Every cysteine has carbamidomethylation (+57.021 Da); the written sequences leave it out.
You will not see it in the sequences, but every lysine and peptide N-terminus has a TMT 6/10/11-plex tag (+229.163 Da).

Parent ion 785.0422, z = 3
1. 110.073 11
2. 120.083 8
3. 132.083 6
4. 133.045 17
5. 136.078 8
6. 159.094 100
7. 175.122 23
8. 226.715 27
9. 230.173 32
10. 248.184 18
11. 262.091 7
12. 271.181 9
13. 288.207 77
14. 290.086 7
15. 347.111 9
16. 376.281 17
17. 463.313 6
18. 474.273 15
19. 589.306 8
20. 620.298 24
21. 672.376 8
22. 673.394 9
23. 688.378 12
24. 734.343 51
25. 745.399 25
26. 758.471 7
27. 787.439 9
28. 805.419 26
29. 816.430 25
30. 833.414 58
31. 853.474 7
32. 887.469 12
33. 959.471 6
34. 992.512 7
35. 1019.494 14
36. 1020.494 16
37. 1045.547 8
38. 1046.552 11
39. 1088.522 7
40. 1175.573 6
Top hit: MGSDNVWCEGTAAGVDADLR (99%)
Molecular formula: C94[13C]4H154N27[15N]O35S2 | Error: +15.7 ppm | Matched intensity: 77% | Bond coverage: 13 of 19 | Residues the ladder does not order: M1-D4, C8-E9, G10-T11, A17-D18
Peak labels: [(175.122, "y(1)+"), (288.207, "y(2)+"), (474.273, "y(4)+"), (589.306, "y(5)+"), (688.378, "y(6)+"), (745.399, "y(7)+"), (816.430, "y(8)+"), (887.469, "y(9)+"), (1045.547, "y(11)+"), (620.298, "b(4)+"), (734.343, "b(5)+"), (833.414, "b(6)+"), (1019.494, "b(7)+"), (271.181, "y(2)-NH3+"), (805.419, "a(6)+"), (262.091, "int CE-CO"), (290.086, "int CE"), (347.111, "int CEG"), (133.045, "imm. C(cam)"), (159.094, "imm. W"), (230.173, "cleaved tag"), (1020.494, "b(7)+ iso1")]

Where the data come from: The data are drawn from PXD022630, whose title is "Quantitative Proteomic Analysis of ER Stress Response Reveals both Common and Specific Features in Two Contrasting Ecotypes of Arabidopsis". Source species: Arabidopsis thaliana. Conditions of this sample: material: whole seedlings. The proteins had been digested by trypsin. Spectra were acquired by HCD fragmentation; the instrument was Q Exactive.